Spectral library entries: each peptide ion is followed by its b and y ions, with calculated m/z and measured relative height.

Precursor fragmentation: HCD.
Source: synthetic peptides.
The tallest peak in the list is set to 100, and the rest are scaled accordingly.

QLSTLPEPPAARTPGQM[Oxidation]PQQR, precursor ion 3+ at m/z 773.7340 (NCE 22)
1039.526 = 18 = y19^2
996.010 = 6 = y18^2
945.486 = 5 = y17^2
888.944 = 100 = y16^2
775.896 = 19 = y14^2
727.370 = 1 = y13^2
643.325 = 1 = y11^2
543.314 = 12 = b5
430.230 = 2 = b4
329.182 = 1 = b3
242.150 = 8 = b2
175.119 = 1 = y1

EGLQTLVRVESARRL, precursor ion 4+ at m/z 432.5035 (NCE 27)
799.478 = 2 = y14^2
650.396 = 1 = y11^2
599.873 = 1 = y10^2
543.331 = 1 = y9^2
533.321 = 15 = y14^3
532.637 = 1 = b14^3
514.314 = 13 = y13^3
476.620 = 64 = y12^3
433.933 = 100 = y11^3
415.746 = 1 = y7^2
400.251 = 20 = y10^3
362.556 = 10 = y9^3
329.533 = 3 = y8^3
301.690 = 5 = y5^2
187.071 = 1 = b2
132.102 = 5 = y1

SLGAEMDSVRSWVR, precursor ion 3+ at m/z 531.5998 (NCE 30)
753.380 = 1 = y13^2
696.838 = 100 = y12^2
668.327 = 7 = y11^2
632.809 = 9 = y10^2
568.287 = 5 = y9^2
547.299 = 1 = y4
502.767 = 2 = y8^2
445.254 = 5 = y7^2
352.204 = 1 = y5^2
329.182 = 1 = b4
258.145 = 2 = b3
201.123 = 7 = b2
175.119 = 2 = y1

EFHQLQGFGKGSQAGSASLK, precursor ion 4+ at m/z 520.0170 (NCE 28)
1090.585 = 1 = y12
1044.490 = 1 = b9
987.468 = 1 = b8
905.469 = 18 = y10
848.447 = 4 = y9
840.400 = 4 = b7
783.378 = 3 = b6
768.412 = 1 = y16^2
761.415 = 2 = y8
722.852 = 3 = b13^2
711.870 = 6 = y15^2
658.823 = 5 = b12^2
655.320 = 19 = b5
650.006 = 1 = y19^3
647.841 = 100 = y14^2
644.318 = 2 = b19^3
633.357 = 24 = y7
619.330 = 20 = y13^2
600.983 = 3 = y18^3
562.320 = 48 = y6
545.796 = 33 = y12^2
542.236 = 12 = b4
517.285 = 6 = y11^2
505.298 = 15 = y5
494.238 = 1 = b8^2
482.237 = 1 = b13^3
420.704 = 1 = b7^2
418.266 = 12 = y4
414.177 = 5 = b3
392.193 = 4 = b6^2
347.229 = 7 = y3
317.182 = 2 = y7^2
281.663 = 3 = y6^2
260.197 = 5 = y2
253.153 = 2 = y5^2
147.113 = 8 = y1

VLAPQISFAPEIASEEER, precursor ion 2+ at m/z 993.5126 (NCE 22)
1702.828 = 3 = y15
1605.776 = 1 = y14
1477.717 = 5 = y13
1364.633 = 20 = y12
1337.746 = 1 = b13
1277.601 = 8 = y11
1266.709 = 1 = b12
1153.625 = 1 = b11
1130.532 = 16 = y10
1059.495 = 30 = y9
962.443 = 1 = y8
943.978 = 1 = y17^2
927.530 = 12 = b9
887.436 = 22 = y16^2
856.493 = 6 = b8
851.918 = 100 = y15^2
833.400 = 1 = y7
803.391 = 1 = y14^2
720.316 = 4 = y6
709.424 = 4 = b7
649.279 = 3 = y5
622.392 = 14 = b6
562.247 = 1 = y4
509.308 = 3 = b5
433.204 = 1 = y3
304.162 = 1 = y2
284.197 = 2 = b3
175.119 = 1 = y1